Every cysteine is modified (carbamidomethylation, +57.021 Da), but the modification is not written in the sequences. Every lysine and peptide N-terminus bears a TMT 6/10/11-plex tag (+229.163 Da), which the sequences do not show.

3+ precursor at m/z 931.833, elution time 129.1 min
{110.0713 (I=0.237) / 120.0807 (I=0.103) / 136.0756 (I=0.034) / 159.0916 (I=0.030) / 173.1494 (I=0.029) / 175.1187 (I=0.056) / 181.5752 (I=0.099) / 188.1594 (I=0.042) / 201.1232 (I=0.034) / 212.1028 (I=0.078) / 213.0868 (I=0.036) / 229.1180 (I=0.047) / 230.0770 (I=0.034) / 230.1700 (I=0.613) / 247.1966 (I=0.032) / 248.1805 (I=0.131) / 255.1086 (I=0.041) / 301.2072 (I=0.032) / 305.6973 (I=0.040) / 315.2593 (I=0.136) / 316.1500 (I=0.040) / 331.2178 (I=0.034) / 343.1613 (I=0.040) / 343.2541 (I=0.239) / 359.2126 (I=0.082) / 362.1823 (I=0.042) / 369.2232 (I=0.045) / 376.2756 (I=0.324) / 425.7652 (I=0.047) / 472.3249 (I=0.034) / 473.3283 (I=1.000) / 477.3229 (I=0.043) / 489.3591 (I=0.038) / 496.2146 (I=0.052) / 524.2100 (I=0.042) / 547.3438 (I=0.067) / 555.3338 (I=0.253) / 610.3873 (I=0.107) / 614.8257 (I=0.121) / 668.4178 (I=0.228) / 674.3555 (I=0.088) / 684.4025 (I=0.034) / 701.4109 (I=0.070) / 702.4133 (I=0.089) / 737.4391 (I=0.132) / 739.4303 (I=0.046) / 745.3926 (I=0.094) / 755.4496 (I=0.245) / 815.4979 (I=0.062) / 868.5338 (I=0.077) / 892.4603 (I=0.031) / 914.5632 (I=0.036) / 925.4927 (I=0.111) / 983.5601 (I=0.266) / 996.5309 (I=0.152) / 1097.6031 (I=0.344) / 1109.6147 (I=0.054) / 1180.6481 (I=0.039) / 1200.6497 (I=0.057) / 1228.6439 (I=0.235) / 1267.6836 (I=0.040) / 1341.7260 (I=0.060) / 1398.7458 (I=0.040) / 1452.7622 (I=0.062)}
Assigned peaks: 110.0713 [immonium H] | 201.1232 [internal-LS] | 213.0868 [internal-PD] | 229.1180 [internal-DL] | 230.0770 [internal-DN] | 230.1700 [intact tag] | 305.6973 [y(3)++] | 315.2593 [a(1)] | 316.1500 [internal-DLS] | 343.1613 [internal-LDN] | 343.2541 [b(1)] | 376.2756 [y(1)] | 473.3283 [y(2)] | 555.3338 [b(3)] | 610.3873 [y(3)] | 668.4178 [b(4)] | 737.4391 [b(5)-H2O] | 739.4303 [y(4)] | 755.4496 [b(5)] | 868.5338 [b(6)] | 925.4927 [y(6)] | 983.5601 [b(7)] | 996.5309 [y(7)] | 1097.6031 [b(8)] | 1109.6147 [y(8)] | 1180.6481 [y(9)] | 1200.6497 [a(9)] | 1228.6439 [b(9)] | 1267.6836 [y(10)] | 1341.7260 [b(10)] | 1398.7458 [b(11)] | 1452.7622 [y(12)]
Call: LPDLSLDNMIGQSAIAGEEHPK
Certainty: 99%
Elemental formula: C116[13C]8H203N29[15N]2O39S; Intensity explained: 74%; Bonds covered: 19 of 21; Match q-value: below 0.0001; From protein: WD repeat-containing protein 11 (Wdr11, Q8K1X1); Location: 421-442; Protein's organism: Mus musculus

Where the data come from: The analysed material came from Mus musculus. Sample conditions: strain: C57BL/6J background; material: hippocampus; time: postnatal day 20; extract: total proteome (phospho-enrichment flow-through), high-pH reversed-phase fraction; tmt mix: 5 control and 5 Ndr1/2 double knockout hippocampi; fraction: high-pH fraction 4. Protein cleavage by trypsin. Recorded with HCD fragmentation (instrument: Orbitrap Eclipse).